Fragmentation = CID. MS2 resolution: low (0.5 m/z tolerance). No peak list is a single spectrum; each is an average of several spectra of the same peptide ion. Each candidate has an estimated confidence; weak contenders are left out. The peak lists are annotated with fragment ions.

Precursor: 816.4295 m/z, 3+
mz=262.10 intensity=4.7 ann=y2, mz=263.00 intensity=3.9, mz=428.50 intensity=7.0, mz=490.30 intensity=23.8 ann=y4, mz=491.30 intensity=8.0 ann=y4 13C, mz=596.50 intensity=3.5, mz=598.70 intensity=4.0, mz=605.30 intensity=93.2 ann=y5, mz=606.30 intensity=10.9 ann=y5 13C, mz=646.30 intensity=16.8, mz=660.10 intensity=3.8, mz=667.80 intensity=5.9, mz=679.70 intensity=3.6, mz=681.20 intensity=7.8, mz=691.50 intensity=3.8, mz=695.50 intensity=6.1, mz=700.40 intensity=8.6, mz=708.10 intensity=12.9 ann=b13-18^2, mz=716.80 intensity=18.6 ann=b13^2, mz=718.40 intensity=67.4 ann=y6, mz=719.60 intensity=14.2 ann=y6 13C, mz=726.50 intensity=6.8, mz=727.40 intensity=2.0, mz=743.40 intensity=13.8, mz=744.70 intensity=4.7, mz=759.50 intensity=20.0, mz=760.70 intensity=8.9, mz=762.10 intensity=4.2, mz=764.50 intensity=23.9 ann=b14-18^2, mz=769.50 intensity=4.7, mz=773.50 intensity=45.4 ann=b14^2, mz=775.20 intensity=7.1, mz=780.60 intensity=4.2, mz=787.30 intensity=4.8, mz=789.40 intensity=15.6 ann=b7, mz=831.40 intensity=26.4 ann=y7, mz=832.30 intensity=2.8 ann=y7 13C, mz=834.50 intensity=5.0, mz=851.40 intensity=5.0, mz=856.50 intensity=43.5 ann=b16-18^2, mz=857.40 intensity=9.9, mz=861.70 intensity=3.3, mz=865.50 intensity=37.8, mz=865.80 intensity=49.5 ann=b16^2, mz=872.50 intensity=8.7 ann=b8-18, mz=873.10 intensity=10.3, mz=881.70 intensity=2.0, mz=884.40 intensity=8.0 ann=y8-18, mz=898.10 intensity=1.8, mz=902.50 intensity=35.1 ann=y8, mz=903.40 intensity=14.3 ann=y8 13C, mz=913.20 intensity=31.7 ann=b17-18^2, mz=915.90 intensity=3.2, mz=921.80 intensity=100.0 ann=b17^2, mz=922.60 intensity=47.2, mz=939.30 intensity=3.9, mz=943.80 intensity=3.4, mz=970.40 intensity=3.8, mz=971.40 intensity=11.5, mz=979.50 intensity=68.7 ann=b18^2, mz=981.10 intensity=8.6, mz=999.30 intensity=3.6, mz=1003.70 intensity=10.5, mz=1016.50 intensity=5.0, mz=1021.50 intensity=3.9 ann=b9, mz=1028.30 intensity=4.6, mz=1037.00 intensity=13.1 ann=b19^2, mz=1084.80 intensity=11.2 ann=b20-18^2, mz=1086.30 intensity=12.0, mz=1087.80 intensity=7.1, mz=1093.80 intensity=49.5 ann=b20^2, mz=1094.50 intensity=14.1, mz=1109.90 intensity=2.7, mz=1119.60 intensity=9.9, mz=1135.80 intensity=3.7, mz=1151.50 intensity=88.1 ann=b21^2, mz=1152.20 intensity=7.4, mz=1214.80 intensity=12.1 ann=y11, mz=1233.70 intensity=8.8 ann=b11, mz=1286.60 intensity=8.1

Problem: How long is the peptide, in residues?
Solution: Length: 22 residues.

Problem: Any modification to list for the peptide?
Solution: None to report.

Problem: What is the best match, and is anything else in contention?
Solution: FSPDKVDTMIVQAIALLDDLDK (99%)

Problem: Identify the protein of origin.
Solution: Nucleolar protein 58 (nop58, Q9P7S7), residues 154 to 175.

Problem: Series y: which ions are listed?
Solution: y2, y4, y5, y6, y7, y8 and y11.

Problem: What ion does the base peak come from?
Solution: m/z 921.80 is due to b17^2, that is, the first 17 residues (FSPDKVDTMIVQAIALL), charge 2+.

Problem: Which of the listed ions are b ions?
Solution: b7, b9, b11, b13, b14, b16, b17, b18, b19, b20 and b21.